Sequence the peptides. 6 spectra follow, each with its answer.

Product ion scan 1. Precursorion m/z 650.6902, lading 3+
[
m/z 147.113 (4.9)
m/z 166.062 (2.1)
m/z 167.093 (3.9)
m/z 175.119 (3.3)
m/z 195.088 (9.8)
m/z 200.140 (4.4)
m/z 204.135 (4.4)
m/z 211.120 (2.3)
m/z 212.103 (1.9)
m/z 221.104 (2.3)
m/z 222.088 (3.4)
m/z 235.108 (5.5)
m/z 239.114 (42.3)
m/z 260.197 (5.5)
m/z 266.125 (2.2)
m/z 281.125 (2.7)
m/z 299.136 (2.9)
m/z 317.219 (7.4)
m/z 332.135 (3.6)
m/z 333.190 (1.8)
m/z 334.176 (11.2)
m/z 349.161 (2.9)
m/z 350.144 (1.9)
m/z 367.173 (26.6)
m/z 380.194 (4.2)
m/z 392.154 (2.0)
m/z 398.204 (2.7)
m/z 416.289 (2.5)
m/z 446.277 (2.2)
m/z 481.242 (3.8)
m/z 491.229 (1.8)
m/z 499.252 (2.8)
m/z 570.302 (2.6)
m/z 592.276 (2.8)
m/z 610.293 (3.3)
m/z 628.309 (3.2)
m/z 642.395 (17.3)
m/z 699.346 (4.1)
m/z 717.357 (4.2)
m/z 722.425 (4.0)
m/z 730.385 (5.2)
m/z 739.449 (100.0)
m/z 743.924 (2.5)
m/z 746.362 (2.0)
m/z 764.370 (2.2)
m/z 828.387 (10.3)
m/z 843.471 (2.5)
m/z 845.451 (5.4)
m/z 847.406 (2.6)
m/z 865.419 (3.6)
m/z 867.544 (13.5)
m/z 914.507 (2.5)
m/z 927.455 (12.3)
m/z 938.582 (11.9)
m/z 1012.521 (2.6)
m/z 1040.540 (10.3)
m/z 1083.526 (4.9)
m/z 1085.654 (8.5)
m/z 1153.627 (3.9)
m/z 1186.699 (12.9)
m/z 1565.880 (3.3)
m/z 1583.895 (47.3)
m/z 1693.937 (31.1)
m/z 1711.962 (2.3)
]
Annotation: 175.119: y1, 200.140: int. AK, 211.120: a2, 212.103: int. PGG, 221.104: b2-H2O, 239.114: b2, 266.125: int. HQ, 281.125: b6-NH3++, 299.136: int. PGGS, 333.190: y3, 349.161: b3-H2O, 350.144: b3-NH3, 367.173: b3, 398.204: int. PGGSV, 446.277: y4, 499.252: int. PGGSVT, 642.395: y6, 722.425: y7-NH3, 739.449: y7, 743.924: y15++, 746.362: b8-H2O, 764.370: b8, 847.406: b9-H2O, 865.419: b9, 867.544: y8, 938.582: y9, 1083.526: b11, 1085.654: y10, 1186.699: y11, 1565.880: y16-H2O, 1583.895: y16, 1693.937: y17-H2O, 1711.962: y17
Ranking: {"THQPGGSVTFAKPPVIASR": "firm"}
Mods: none
Matched intensity: 71%
Bonds covered: 12 of 18
Residues the ladder does not order: T1-H2, G5-V8, P14-V15, A17-S18

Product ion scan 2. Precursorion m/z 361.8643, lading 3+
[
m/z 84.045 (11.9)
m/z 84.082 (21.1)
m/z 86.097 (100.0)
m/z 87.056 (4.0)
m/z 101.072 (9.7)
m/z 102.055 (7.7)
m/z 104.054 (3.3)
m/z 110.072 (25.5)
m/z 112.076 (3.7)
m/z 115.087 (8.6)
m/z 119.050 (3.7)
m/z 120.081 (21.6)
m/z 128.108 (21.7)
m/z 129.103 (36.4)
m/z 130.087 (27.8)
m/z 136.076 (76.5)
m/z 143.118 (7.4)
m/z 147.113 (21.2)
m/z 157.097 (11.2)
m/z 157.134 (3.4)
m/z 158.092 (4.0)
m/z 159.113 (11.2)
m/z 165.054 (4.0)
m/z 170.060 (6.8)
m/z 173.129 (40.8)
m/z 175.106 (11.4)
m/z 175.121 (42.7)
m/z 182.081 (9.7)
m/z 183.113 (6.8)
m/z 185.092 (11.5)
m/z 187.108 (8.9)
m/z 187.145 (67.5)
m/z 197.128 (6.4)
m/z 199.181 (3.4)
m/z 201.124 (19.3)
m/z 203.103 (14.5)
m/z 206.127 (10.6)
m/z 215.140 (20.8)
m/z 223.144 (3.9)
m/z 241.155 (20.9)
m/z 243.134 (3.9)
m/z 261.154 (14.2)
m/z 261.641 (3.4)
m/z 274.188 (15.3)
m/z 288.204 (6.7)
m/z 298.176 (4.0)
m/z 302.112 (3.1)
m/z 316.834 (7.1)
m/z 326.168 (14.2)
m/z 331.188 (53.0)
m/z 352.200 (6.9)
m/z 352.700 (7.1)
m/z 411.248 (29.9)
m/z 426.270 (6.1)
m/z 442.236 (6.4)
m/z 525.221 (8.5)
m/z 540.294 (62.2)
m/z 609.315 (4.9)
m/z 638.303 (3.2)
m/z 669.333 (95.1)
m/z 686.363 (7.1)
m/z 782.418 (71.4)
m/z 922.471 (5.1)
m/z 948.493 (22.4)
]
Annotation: 84.045: imm. E-H2O, 86.097: imm. L/I, 102.055: imm. E, 110.072: imm. H, 158.092: y1-NH3, 173.129: a2, 175.106: int. TT-CO, 175.121: y1, 183.113: b2-H2O, 185.092: int. TT-H2O, 187.145: int. TL-CO, 197.128: int. TL-H2O, 201.124: b2, 203.103: int. TT, 206.127: y3++, 215.140: int. TL, 243.134: int. LE, 261.641: y4-H2O++, 274.188: y2, 326.168: y5-H2O++, 411.248: y3, 442.236: y7++, 540.294: y4, 669.333: y5, 782.418: y6
Ranking: {"VTTLEEHVR": "firm"}
Mods: none
Matched intensity: 58%
Bonds covered: 7 of 8
Residues the ladder does not order: V1-T2

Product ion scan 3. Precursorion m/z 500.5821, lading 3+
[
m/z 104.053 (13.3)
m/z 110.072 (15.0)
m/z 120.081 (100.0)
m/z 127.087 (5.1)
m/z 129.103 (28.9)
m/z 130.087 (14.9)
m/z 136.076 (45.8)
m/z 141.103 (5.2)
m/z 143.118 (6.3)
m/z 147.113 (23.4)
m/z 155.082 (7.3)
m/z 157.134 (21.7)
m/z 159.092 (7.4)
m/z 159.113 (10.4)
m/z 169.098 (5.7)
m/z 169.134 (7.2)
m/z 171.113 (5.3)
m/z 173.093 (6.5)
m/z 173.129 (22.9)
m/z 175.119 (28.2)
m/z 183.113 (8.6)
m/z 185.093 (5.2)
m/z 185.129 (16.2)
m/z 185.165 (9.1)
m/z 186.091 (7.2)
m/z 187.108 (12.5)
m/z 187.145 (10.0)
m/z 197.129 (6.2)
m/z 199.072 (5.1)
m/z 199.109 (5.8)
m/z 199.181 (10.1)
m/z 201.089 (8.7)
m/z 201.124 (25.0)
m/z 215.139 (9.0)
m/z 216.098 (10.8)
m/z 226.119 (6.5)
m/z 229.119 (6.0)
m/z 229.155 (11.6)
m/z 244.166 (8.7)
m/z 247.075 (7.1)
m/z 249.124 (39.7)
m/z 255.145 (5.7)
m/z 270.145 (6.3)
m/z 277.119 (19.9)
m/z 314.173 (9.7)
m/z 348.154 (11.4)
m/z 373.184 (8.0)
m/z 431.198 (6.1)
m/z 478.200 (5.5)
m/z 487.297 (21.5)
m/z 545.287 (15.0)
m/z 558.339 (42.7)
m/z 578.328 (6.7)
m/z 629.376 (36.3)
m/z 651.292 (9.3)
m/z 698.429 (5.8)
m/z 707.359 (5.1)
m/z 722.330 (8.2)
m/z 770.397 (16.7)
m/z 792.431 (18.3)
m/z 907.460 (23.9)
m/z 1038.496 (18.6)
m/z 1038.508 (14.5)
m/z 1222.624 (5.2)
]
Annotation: 104.053: imm. M, 120.081: imm. F, 129.103: y1-H2O, 130.087: y1-NH3, 136.076: imm. Y, 147.113: y1, 157.134: int. AL-CO, 173.093: int. EA-CO, 185.129: int. AL, 201.089: int. EA, 244.166: y2, 247.075: int. MD, 249.124: a2, 277.119: b2, 314.173: int. EAL, 348.154: b3, 431.198: int. ALMD, 487.297: y4, 558.339: y5, 629.376: y6, 792.431: y7, 907.460: y8, 1038.508: y9, 1222.624: y11
Ranking: {"FEALMDYAASRPK at M+1": "good"}
Mods: none
Matched intensity: 59%
Bonds covered: 10 of 12
Residues the ladder does not order: F1-E2, S10-R11
Looks chimeric with: RTDFMAAEGVQFK, 3+, precursor 500.58. Ions: 373.184: b3, 578.328: y5, 651.292: b5, 722.330: b6

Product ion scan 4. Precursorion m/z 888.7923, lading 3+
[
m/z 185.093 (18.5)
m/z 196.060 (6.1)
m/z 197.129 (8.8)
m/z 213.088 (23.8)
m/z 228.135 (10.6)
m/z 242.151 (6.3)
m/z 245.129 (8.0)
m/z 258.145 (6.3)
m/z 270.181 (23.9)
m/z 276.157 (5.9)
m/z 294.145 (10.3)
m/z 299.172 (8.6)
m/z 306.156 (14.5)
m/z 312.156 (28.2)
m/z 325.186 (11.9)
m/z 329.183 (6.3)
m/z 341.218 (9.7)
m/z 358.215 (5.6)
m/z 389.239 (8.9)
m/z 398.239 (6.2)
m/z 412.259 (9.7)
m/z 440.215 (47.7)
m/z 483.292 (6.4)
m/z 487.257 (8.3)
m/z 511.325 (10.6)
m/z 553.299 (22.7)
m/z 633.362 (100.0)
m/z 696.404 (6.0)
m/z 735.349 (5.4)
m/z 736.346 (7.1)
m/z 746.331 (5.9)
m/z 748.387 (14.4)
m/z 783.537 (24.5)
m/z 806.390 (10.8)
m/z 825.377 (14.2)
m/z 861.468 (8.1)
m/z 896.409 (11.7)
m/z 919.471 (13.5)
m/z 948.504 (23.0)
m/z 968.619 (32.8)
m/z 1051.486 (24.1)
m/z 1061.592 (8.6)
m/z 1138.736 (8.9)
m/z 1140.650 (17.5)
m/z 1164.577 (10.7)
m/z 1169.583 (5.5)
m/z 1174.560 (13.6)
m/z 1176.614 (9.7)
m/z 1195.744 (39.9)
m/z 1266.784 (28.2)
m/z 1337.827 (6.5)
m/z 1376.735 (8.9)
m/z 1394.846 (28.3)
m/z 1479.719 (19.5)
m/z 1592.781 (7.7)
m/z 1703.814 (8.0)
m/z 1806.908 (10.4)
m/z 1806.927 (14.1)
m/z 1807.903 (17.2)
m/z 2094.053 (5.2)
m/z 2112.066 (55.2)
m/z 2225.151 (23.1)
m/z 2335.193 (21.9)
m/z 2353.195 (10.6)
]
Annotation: 185.093: a2, 197.129: int. PV, 213.088: b2, 228.135: int. VQ, 242.151: int. QI, 245.129: int. PF, 258.145: y2-H2O, 276.157: y2, 294.145: b3-H2O, 306.156: int. PAH, 312.156: b3, 325.186: int. PVQ, 341.218: int. VQI, 358.215: int. PFL, 389.239: y3, 440.215: b4, 487.257: int. PFLE, 553.299: b5, 633.362: y5, 748.387: y6, 861.468: y7, 948.504: y8, 1061.592: y9, 1176.614: y10, 1376.735: y12, 1806.908: y16, 1807.903: y16 iso1, 2094.053: y19-H2O, 2112.066: y19, 2225.151: y20, 2335.193: y21-H2O, 2353.195: y21
Ranking: {"DPVQIPAHPGFESLDLSIDPFLEK": "firm"}
Mods: none
Matched intensity: 56%
Bonds covered: 14 of 23
Residues the ladder does not order: D1-P2, P6-H8, P9-E12, S13-L14, P20-F21, E23-K24

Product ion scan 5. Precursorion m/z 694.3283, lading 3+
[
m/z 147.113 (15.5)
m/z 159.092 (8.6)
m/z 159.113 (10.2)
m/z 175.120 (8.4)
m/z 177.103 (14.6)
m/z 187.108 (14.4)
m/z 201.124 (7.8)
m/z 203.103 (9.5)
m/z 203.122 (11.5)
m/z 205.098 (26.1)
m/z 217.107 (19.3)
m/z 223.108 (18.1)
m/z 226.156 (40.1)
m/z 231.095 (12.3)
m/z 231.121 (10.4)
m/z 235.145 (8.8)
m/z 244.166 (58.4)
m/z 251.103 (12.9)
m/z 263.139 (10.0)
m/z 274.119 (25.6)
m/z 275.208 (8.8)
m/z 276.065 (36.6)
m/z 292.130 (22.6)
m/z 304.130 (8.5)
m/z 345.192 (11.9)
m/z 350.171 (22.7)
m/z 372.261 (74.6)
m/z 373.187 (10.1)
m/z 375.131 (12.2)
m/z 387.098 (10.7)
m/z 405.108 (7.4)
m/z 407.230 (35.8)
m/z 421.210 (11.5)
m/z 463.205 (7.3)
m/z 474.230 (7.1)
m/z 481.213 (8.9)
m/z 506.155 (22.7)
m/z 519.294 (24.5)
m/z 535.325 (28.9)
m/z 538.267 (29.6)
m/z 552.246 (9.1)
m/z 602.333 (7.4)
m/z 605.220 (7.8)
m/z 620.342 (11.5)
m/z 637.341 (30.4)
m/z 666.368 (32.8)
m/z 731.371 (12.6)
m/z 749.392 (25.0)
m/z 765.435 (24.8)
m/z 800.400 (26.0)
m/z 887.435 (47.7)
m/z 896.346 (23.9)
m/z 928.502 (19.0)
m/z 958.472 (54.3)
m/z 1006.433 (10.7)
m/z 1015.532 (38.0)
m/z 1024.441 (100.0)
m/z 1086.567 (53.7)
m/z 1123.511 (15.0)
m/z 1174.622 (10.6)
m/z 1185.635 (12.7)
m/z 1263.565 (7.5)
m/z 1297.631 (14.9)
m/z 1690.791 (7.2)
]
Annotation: 147.113: y1, 226.156: y2-H2O, 244.166: y2, 274.119: int. FGS-H2O, 292.130: int. FGS, 350.171: int. SYV, 387.098: int. EC(cam)D-H2O, 405.108: int. EC(cam)D, 407.230: y3, 421.210: int. VASY, 481.213: int. SYVM, 506.155: int. TEC(cam)D, 519.294: b5, 538.267: y4, 602.333: b6-H2O, 620.342: b6, 637.341: y5, 731.371: b7-H2O, 800.400: y6, 887.435: y7, 958.472: y8, 1006.433: b9-H2O, 1024.441: b9, 1123.511: b10, 1263.565: b12-H2O
Ranking: {"KFGSVTEC(cam)DVASYVMYPK": "firm"}
Mods: carbamidomethylation on C8
Matched intensity: 49%
Bonds covered: 11 of 17
Residues the ladder does not order: K1-V5, E7-D9

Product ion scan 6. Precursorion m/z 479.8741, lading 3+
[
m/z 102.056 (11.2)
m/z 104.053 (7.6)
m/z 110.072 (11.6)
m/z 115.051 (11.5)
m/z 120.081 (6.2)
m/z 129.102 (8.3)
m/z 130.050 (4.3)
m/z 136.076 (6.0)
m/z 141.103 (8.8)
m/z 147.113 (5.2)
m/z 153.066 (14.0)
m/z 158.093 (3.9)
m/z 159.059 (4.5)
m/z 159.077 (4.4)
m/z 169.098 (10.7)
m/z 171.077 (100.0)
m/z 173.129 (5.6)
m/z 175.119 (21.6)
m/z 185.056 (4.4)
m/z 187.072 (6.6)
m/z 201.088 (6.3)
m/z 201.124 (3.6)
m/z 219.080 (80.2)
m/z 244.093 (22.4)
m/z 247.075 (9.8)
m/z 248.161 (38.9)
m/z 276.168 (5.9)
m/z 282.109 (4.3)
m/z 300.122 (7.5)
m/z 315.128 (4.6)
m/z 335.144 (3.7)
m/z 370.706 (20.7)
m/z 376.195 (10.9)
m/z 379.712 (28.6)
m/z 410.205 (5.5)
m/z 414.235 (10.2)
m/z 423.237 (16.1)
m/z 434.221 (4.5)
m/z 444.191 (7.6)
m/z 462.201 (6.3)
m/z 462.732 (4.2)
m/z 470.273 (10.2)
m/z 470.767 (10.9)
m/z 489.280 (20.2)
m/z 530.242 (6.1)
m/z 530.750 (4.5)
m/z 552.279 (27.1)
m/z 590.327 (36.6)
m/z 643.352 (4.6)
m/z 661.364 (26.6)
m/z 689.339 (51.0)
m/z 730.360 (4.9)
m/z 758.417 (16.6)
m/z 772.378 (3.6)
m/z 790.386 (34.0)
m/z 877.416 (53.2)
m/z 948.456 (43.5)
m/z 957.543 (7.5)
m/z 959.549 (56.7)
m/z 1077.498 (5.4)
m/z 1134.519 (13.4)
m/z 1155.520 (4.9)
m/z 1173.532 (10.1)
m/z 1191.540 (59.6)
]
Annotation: 102.056: imm. E, 104.053: imm. M, 110.072: imm. H, 115.051: int. GG, 120.081: imm. F, 158.093: y1-NH3, 159.077: int. AS, 175.119: y1, 187.072: int. GE, 201.088: int. EA, 219.080: a2, 244.093: int. GGE, 247.075: b2, 276.168: y2, 315.128: int. GGEA, 423.237: y3, 530.242: y9-H2O++, 552.279: y4, 689.339: y5, 772.378: y6-H2O, 790.386: y6, 877.416: y7, 948.456: y8, 1077.498: y9, 1134.519: y10, 1173.532: y11-H2O, 1191.540: y11
Ranking: {"DMGGEASTHEFTR": "firm"}
Mods: none
Matched intensity: 50%
Bonds covered: 11 of 12
Residues the ladder does not order: D1-M2

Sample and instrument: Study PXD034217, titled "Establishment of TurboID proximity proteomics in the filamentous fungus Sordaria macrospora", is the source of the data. Sample species: Sordaria macrospora. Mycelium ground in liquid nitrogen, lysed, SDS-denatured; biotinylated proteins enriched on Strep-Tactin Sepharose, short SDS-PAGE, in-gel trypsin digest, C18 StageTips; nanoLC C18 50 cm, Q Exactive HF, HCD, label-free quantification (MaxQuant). The digestion used trypsin. Source instrument: Q Exactive HF. Where isotope peaks gave a fragment's charge, it was converted to its singly charged m/z.